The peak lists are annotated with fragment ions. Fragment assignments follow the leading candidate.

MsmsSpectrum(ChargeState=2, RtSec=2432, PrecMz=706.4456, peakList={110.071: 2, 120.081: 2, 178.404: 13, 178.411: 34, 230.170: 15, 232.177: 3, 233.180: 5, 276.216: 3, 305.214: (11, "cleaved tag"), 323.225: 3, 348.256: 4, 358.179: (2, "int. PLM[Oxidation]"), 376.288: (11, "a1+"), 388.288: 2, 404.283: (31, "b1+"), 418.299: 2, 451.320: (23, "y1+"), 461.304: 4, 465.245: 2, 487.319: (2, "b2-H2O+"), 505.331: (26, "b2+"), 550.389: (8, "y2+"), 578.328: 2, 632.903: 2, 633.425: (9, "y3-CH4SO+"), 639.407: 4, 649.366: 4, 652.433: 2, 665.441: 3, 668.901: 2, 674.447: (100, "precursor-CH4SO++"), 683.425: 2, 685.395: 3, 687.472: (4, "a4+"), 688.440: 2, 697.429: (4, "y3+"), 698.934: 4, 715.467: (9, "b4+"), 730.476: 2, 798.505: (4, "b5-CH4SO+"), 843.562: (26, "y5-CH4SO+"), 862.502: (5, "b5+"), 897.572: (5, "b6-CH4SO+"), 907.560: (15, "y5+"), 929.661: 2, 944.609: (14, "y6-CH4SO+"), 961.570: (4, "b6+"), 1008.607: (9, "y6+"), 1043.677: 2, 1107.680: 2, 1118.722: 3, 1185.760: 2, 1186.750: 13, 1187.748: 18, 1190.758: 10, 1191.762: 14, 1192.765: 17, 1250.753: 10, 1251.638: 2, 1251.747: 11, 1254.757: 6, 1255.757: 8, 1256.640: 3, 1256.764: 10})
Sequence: [TMTpro]-VTPLM[Oxidation]VK[TMTpro]
Estimated probability: 0.99
Molecular formula: C52[13C]14H116N10[15N]4O16S | Calculated monoisotopic mass: 1410.8766 Da | Precursor mass error: +0.1 ppm | Explained intensity: 56% | Backbone bonds with an ion: 5 of 6 | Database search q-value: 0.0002 | Protein: Selenide, water dikinase 2 (SEPHS2, Q99611) | Residues: 191-197 | Protein's organism: Homo sapiens | Observed mass: 1410.877 Da

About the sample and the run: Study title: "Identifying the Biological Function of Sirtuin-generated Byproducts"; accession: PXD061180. Sample from Homo sapiens. Proteolysis: trypsin. Acquisition: HCD on Orbitrap Fusion Lumos.